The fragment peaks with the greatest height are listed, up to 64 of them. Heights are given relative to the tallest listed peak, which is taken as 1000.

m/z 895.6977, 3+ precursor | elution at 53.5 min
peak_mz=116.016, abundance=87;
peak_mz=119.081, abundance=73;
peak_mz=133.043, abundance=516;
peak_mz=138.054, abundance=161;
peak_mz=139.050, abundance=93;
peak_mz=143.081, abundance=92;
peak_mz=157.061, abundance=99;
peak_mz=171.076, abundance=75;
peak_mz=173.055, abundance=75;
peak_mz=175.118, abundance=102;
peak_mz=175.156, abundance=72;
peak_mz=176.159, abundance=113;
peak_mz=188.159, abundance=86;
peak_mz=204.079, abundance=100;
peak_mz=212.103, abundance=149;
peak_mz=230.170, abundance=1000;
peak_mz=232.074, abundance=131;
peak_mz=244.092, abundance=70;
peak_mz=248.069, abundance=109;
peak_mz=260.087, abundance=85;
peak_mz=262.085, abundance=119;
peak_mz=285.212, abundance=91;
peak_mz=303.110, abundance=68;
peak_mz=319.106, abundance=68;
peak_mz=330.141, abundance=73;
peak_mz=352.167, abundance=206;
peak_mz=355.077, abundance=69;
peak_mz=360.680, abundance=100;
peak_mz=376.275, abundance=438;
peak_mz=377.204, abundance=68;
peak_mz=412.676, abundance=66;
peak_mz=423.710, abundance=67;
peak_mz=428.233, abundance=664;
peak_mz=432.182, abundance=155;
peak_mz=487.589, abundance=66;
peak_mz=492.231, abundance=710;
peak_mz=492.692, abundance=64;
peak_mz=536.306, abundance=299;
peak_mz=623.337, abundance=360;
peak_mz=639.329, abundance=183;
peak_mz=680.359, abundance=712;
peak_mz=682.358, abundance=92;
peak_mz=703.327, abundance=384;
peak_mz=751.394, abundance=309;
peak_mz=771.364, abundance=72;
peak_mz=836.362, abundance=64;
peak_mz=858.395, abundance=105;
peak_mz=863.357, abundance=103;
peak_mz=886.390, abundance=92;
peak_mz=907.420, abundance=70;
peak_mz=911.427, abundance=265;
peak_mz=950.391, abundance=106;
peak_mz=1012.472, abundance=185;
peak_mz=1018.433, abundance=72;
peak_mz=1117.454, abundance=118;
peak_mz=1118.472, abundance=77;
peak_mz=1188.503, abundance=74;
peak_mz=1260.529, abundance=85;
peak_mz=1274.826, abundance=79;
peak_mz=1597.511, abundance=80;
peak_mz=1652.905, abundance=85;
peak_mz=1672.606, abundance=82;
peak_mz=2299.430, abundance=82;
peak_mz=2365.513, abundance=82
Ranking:
#1 (tmt)-M(ox)DPNC(cam)SC(cam)ATGGSC(cam)TC(cam)TGSC(cam)K(tmt), probability 0.90
Modifications: a TMT 6/10/11-plex tag on the N-terminus, oxidation on M1, carbamidomethylation on C5, carbamidomethylation on C7, carbamidomethylation on C13, carbamidomethylation on C15, carbamidomethylation on C19 and a TMT 6/10/11-plex tag on K20
Calculated mass: 2684.0833 Da
Bonds covered: 9 of 19
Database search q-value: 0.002
Peak labels:
376.275 y1
536.306 y2
623.337 y3
680.359 y4
377.204 b1
492.231 b2
703.327 b4
863.357 b5
950.391 b6
428.233 b2-CH4SO
639.329 b4-CH4SO
886.390 b6-CH4SO
1117.454 b8-CH4SO
319.106 int SC(cam)A
133.043 Imm-C(cam)
230.170 intact tag

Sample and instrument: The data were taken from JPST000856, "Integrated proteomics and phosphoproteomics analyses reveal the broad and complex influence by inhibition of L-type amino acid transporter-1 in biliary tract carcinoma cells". The sample was prepared from Homo sapiens. Four biliary tract cancer cell lines were treated with the LAT1-specific inhibitor JPH203 to examine changes in protein expression and phosphorylation signalling. Treated and control samples of each cell line were labelled with tandem mass tags and analysed as whole proteome and as IMAC-enriched phosphoproteome, each labelled set split into several fractions. Conditions of this sample: strain: KKU-213; material: biliary tract cancer cells; extract: whole proteome. Enzyme used for proteolysis: trypsin. For these measurements the instrument was Q Exactive.